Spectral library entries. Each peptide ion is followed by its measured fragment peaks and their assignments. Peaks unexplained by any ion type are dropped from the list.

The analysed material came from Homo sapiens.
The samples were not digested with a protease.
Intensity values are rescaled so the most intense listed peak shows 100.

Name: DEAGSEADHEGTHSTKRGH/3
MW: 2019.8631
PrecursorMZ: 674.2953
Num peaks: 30
145.060 8 internal GS
156.076 46 y1
159.076 9 internal GT
171.076 12 internal ST-H2O
187.071 7 internal AD
189.087 9 internal ST
195.088 7 y2-H2O
213.099 8 y2
217.082 100 a2
225.099 7 internal HS
245.077 91 b2
253.093 8 internal DH
267.109 10 internal HE
316.115 13 b3
324.130 9 internal ADH
369.198 7 y3
411.720 7 y7++
555.277 8 y10++
598.343 7 y5
615.291 11 y11-NH3++
623.803 36 y11++
681.319 9 y12++
685.379 23 y6
716.840 15 y13++
822.431 11 y7
844.377 9 y16-H2O++
853.389 19 y16++
888.897 20 y17++
980.507 22 y9
1109.540 12 y10
Match probability: 99%